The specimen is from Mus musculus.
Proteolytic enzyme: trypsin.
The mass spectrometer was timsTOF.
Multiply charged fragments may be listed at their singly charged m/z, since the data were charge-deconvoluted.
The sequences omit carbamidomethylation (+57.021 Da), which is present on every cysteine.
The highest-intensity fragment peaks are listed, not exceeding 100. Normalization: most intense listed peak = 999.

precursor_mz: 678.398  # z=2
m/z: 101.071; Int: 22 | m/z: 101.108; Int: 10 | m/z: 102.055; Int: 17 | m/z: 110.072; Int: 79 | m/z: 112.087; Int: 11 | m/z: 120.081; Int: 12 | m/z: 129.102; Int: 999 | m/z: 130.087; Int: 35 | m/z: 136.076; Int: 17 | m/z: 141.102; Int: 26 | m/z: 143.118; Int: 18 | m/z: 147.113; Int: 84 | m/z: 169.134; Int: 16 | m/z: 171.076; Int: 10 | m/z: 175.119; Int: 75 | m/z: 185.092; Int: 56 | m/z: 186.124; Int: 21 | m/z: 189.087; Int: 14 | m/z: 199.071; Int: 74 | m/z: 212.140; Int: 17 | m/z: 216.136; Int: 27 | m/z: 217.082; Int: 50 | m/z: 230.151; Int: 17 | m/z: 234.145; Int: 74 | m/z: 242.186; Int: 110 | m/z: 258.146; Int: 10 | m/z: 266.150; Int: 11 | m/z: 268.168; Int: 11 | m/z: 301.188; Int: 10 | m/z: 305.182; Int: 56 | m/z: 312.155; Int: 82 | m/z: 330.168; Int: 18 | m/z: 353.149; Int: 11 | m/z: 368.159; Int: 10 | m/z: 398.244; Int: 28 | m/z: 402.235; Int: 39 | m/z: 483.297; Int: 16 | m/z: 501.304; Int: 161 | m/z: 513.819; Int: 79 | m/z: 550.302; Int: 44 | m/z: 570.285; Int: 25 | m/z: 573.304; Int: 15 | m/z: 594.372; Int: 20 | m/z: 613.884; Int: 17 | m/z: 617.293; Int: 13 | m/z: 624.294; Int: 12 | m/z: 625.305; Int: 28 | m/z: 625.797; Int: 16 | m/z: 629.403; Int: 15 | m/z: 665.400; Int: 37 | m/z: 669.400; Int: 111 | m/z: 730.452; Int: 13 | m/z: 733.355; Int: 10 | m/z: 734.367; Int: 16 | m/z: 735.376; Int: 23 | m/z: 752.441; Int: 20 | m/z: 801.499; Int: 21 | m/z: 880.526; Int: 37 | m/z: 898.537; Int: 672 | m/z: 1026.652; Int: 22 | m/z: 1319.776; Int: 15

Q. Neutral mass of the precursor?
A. With 1.00728 as the proton mass, (m/z − 1.00728) × 2 = 1354.781 Da.

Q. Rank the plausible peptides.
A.
  ESLKPATKPVASK (high)

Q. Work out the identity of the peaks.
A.
| m/z | ion |
|---|---|
| 147.113 | y1 +K |
| 234.145 | y2 +S |
| 305.182 | y3 +A |
| 501.304 | y5 +PV |
| 629.403 | y6 +K |
| 730.452 | y7 +T |
| 898.537 | y9 +PA |
| 513.819 | y10++ +K |
| 217.082 | b2 +ES |
| 330.168 | b3 +L |
| 129.102 | y1-H2O |
| 130.087 | y1-NH3 |
| 216.136 | y2-H2O |
| 483.297 | y5-H2O |
| 880.526 | y9-H2O |
| 199.071 | b2-H2O |
| 312.155 | b3-H2O |
| 102.055 | a1 |
| 189.087 | a2 |
| 669.400 | parent-H2O++ |
| 212.140 | internal TK-H2O |
| 230.151 | internal TK |
| 242.186 | internal LK |
| 258.146 | internal VAS |
| 268.168 | internal PVA |
| 301.188 | internal ATK |
| 101.108 | K immonium |